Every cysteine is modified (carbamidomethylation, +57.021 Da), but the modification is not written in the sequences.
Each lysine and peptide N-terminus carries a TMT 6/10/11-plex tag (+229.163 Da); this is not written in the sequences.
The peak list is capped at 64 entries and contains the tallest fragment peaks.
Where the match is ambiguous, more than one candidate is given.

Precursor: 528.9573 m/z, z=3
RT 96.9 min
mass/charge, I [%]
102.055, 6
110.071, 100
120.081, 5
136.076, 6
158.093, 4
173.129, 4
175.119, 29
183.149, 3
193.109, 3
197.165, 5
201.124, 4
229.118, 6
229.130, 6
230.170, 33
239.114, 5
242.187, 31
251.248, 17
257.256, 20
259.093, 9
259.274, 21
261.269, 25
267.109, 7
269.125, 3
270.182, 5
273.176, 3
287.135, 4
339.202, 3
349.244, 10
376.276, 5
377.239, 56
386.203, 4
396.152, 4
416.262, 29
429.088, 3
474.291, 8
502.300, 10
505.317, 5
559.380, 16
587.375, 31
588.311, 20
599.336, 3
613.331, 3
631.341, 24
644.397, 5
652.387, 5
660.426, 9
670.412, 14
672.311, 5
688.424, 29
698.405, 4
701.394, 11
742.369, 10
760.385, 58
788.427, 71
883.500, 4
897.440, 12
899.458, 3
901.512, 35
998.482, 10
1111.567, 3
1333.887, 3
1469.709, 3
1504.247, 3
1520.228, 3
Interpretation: FPLTHEEVVER
Estimated confidence: 99%
Competing matches: none close
Modifications: only the fixed ones
Share of listed intensity explained: 58%
Cleavages seen: 8 of 10
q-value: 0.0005
Organism: Mytilus galloprovincialis
Residues the ladder does not order: V8-E10
Peak labels: H immonium at 110.071; y6 at 760.385; b1 at 377.239; whole tag at 230.170; b3 at 587.375; y1 at 175.119; b4 at 688.424; y5 at 631.341; a3 at 559.380; b4-H2O at 670.412; y7 at 897.440; y8 at 998.482; a1 at 349.244; y4 at 502.300; y6-H2O at 742.369; a4 at 660.426; int(EE) at 259.093; b2 at 474.291; int(HE) at 267.109; E immonium at 102.055; int(EV) at 229.118; F immonium at 120.081; int(TH) at 239.114; int(HEE) at 396.152; y2-NH3 at 287.135; int(EV-CO) at 201.124; y3-NH3 at 386.203; y1-NH3 at 158.093; y9 at 1111.567; y5-H2O at 613.331

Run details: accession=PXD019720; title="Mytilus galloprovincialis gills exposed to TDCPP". The biological material was derived from Mytilus galloprovincialis. Sample details: run type: fraction series; material: gills; mixed conditions: control, solvent control (acetone) and TDCPP 10 µg/L at 7 and 28 days; extract: high pH reversed-phase peptide fraction; fraction: fraction 3. Protein cleavage by trypsin. Instrument for these spectra: LTQ Orbitrap Elite.